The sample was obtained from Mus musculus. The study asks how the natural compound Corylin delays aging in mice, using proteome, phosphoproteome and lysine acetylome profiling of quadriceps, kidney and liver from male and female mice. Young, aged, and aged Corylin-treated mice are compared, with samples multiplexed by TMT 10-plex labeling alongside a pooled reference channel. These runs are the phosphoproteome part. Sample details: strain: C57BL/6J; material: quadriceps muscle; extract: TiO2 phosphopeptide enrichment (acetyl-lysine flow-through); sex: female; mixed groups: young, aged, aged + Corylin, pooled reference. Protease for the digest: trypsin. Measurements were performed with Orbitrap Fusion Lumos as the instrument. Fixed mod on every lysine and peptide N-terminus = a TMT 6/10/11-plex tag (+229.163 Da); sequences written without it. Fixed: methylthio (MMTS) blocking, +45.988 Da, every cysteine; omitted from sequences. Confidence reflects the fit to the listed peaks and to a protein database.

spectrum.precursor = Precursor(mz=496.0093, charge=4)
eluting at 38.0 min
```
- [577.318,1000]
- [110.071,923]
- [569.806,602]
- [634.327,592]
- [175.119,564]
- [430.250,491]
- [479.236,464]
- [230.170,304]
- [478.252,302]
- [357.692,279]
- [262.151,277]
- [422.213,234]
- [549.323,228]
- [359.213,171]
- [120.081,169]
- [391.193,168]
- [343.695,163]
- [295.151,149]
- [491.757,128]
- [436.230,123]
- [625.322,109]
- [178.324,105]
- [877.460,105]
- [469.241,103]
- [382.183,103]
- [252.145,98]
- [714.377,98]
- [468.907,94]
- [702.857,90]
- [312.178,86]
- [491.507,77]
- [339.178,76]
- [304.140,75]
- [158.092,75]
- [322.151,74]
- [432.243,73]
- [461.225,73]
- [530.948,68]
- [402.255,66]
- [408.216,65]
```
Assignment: EAFHEFQKDESR - high
PTMs: only the fixed ones | Mass error: -1.3 ppm | Backbone bonds with an ion: 9 of 11 | Protein: Phosphorylase b kinase regulatory subunit beta (Phkb, Q7TSH2) | Taxon: Mus musculus | Neutral mass: 1980.008 Da | Order taken from the database: F6-Q7, K8-D9
Ions assigned: 110.07: imm H; 120.08: imm F; 158.09: y1-NH3; 175.12: y1; 230.17: intact tag; 262.15: y2; 357.69: b4²⁺; 359.21: b1; 391.19: y3; 402.26: a2; 422.21: b5²⁺; 430.25: b2; 432.24: y5²⁺; 468.91: y9³⁺; 469.24: y9³⁺ isotope; 491.51: prec-H2O⁴⁺; 491.76: prec-NH3⁴⁺; 530.95: b9³⁺; 549.32: a3; 569.81: y7²⁺; 577.32: b3; 625.32: y8-H2O²⁺; 634.33: y8²⁺; 702.86: y9²⁺; 714.38: b4